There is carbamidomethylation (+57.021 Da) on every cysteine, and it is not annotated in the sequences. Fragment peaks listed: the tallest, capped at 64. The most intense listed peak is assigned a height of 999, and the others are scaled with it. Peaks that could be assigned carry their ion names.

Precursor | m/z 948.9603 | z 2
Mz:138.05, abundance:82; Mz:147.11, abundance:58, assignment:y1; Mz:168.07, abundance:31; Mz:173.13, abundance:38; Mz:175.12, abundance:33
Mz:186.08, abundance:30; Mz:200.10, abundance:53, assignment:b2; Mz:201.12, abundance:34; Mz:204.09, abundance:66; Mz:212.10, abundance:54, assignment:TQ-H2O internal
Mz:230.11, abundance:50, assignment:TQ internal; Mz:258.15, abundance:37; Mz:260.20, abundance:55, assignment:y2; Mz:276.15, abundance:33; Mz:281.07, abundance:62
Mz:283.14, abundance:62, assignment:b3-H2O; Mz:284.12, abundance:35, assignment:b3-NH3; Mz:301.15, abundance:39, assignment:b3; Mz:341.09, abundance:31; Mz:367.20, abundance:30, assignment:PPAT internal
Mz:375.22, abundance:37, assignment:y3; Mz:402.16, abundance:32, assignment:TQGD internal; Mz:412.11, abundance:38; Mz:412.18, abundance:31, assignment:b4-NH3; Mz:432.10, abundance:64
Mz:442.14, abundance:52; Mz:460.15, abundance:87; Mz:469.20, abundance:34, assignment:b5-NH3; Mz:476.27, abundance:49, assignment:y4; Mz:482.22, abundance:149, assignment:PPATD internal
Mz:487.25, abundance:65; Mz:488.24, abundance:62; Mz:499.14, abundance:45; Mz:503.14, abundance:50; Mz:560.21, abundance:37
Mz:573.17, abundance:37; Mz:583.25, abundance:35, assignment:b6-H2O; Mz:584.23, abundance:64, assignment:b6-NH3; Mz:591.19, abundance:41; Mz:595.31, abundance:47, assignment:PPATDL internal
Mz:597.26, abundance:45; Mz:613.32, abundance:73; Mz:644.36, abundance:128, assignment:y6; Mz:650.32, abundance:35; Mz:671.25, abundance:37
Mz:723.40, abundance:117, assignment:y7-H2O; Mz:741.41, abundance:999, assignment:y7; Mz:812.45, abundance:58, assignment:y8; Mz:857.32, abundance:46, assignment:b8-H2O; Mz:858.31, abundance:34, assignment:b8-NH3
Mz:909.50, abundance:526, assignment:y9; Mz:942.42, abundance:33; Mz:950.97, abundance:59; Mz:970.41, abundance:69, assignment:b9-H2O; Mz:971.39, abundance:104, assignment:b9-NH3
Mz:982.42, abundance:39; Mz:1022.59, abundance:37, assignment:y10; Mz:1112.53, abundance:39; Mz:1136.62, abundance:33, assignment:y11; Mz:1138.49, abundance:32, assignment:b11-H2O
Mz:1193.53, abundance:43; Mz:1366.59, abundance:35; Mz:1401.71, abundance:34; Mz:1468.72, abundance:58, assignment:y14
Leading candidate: QATQGDCNIPAPPATDLK
Match confidence: 99%
Competing matches: none
Mods: only the fixed ones
Chemical formula: C79H129N23O29S
Precursor mass error: +0.7 ppm
Explained intensity: 67%
Cleavages seen: 13 of 17
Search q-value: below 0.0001
From protein: Diazepam-binding inhibitor-like 5 (JEQ12_003228, A0A6P7EI60)
Species: Ovis aries
Order taken from the database: Q1-A2, G5-C7, P13-A14

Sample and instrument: The sample comes from Ovis aries. Recorded for this sample: strain: hair sheep. Protease used: trypsin. Note that the instrument was Q Exactive Plus.